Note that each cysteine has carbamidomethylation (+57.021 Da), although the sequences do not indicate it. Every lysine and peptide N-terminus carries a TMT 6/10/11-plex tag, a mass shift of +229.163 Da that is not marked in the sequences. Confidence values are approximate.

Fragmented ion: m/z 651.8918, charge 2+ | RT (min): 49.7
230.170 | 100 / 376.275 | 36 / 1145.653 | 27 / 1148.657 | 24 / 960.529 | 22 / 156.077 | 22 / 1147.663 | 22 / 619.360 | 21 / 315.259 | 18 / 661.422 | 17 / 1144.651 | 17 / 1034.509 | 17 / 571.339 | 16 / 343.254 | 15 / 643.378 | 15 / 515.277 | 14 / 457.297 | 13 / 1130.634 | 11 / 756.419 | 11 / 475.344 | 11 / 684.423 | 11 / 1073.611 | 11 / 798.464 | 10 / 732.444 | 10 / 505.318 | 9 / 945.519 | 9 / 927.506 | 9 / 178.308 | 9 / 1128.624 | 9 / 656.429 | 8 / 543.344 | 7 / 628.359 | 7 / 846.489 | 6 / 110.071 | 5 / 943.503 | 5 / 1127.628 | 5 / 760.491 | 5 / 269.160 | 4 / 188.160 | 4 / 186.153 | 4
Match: INNLNEK [very likely]; LNNLNEK [long shot]
Leucine and isoleucine cannot be told apart here.
Calculated monoisotopic mass: 1301.7709 Da | Precursor mass error: -1.4 ppm | Matched intensity: 56% | Bond coverage: 6 of 6 | Order not fixed by the main ion series: none
Labelled peaks (first sequence): 376.275 y1 | 505.318 y2 | 619.360 y3 | 732.444 y4 | 846.489 y5 | 960.529 y6 | 343.254 b1 | 457.297 b2 | 571.339 b3 | 684.423 b4 | 798.464 b5 | 927.506 b6 | 943.503 y6-NH3 | 315.259 a1 | 543.344 a3 | 656.429 a4 | 643.378 precursor-NH3++ | 230.170 intact tag

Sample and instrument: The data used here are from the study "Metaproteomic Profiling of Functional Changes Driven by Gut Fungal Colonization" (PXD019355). The material is from Mus musculus. Experimental condition: material: jejunal tissue. The peptides result from digestion with trypsin. Tandem mass spectra were obtained on Orbitrap Fusion Lumos by means of HCD fragmentation.